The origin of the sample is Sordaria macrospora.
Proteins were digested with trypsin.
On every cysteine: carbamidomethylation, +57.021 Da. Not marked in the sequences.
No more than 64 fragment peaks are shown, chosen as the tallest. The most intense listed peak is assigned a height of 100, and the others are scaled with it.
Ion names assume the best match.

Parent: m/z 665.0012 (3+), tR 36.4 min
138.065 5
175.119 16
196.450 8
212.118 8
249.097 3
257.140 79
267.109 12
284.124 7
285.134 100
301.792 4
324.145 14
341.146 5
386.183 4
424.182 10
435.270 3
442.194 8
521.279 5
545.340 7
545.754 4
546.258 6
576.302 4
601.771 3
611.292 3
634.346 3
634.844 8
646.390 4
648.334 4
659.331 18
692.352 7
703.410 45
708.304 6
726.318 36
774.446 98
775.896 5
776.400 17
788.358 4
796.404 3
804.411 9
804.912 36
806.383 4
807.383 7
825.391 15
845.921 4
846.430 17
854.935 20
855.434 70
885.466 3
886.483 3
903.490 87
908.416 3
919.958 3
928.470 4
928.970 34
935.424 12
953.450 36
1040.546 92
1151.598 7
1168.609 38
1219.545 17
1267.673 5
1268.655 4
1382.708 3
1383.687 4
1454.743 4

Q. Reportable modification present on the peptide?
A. Negative.

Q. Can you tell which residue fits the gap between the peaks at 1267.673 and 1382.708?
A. Gap: 115.035 | Match: aspartate (D) | Residue mass: 115.027

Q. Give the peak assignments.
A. 175.119 y(1); 249.097 int HE-H2O; 257.140 a(2); 267.109 int HE; 284.124 int PAD; 285.134 b(2); 341.146 int GPAD; 386.183 b(3); 545.340 y(5); 545.754 b(10)^2; 576.302 y(11)-NH3^2; 601.771 b(11)-NH3^2; 611.292 b(6); 634.346 y(12)^2; 646.390 y(6); 659.331 prec-NH3^3; 703.410 y(7); 708.304 b(7)-H2O; 726.318 b(7); 774.446 y(8); 775.896 y(15)^2; 804.411 y(16)^2; 807.383 b(8)-H2O; 825.391 b(8); 845.921 y(17)-H2O^2; 846.430 y(17)-NH3^2; 854.935 y(17)^2; 903.490 y(9); 919.958 y(18)-NH3^2; 928.470 y(18)^2; 953.450 b(9); 1040.546 y(10); 1168.609 y(11); 1219.545 b(11); 1267.673 y(12); 1382.708 y(13)

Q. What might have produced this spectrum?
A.
1. HFTGPADVQHEAGTSGLLR	0.99

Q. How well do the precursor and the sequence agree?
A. The calculated value is m/z 665.0011, and the resulting error is +0.2 ppm.

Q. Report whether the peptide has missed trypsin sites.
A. None present.

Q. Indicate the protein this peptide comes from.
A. Glutaminase A (SMACR_02525, A0A8S8ZQD4), residues 219 to 237.